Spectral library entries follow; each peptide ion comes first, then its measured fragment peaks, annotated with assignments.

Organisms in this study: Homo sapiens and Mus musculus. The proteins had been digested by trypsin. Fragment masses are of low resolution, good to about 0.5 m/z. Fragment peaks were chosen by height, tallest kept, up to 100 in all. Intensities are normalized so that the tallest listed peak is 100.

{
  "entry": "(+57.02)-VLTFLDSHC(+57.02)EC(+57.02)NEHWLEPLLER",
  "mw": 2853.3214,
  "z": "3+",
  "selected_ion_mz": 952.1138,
  "msms": [[353.1, 7, "b3-18"], [354.2, 1, "b3-18 iso1"], [371.3, 3, "b3"], [403.8, 1], [417.2, 1], [436.2, 1], [438.2, 1], [463.3, 1], [472.3, 3], [500.3, 7, "b4-18"], [501.3, 4], [518.3, 2], [523.3, 2], [532.4, 2], [573.4, 2], [576.2, 3], [583.2, 2], [596.8, 6], [597.4, 5], [627.4, 27, "y5"], [628.4, 9, "y5 iso1"], [630.4, 2], [631.4, 3, "b5"], [643.8, 2], [684.5, 3], [685.4, 4], [740.7, 3], [746.5, 3, "b6"], [756.5, 16, "y6"], [757.4, 8, "y6 iso1"], [758.5, 3], [761.4, 4], [798.6, 12, "y12^2"], [829.1, 11, "y19^3"], [862.8, 31, "y20^3 or y13^2"], [863.6, 11], [864.7, 24], [869.5, 28, "y7"], [870.5, 11, "y7 iso1"], [900.3, 22, "b14^2 or y21^3"], [901.0, 24], [932.1, 22], [934.3, 14], [935.3, 13], [937.4, 18], [940.5, 20], [979.6, 11], [993.7, 19, "b15^2"], [994.6, 11], [1011.7, 13, "y15^2"], [1049.9, 16, "b16^2"], [1050.6, 6], [1055.0, 19, "y16^2"], [1055.7, 63, "y8"], [1056.6, 23, "y8 iso1"], [1057.6, 8], [1112.7, 40, "y17^2"], [1113.6, 23], [1114.7, 35, "b17^2"], [1115.7, 15], [1136.9, 7], [1168.9, 16, "y18^2"], [1169.7, 31], [1170.5, 8], [1171.3, 6], [1192.7, 7, "y9"], [1220.5, 8], [1221.4, 8], [1242.9, 35, "y19^2"], [1243.8, 19], [1284.4, 11], [1285.3, 10], [1293.4, 100, "y20^2"], [1294.3, 83], [1295.3, 13], [1296.4, 10], [1340.9, 8, "b21^2 or y21-18^2"], [1349.9, 12, "y21^2"], [1350.9, 8], [1355.1, 4], [1393.6, 2], [1395.9, 3], [1419.5, 1], [1422.7, 2], [1436.9, 1], [1438.9, 1], [1469.7, 2], [1533.6, 2, "b12"], [1534.7, 2, "b12 iso1"], [1582.9, 1], [1597.2, 2], [1597.9, 1], [1662.7, 7, "b13"], [1663.7, 6, "b13 iso1"], [1664.7, 2], [1665.6, 1], [1725.9, 1], [1830.2, 1], [1959.9, 2], [1960.8, 2]]
}
Conf.: highly likely, 85%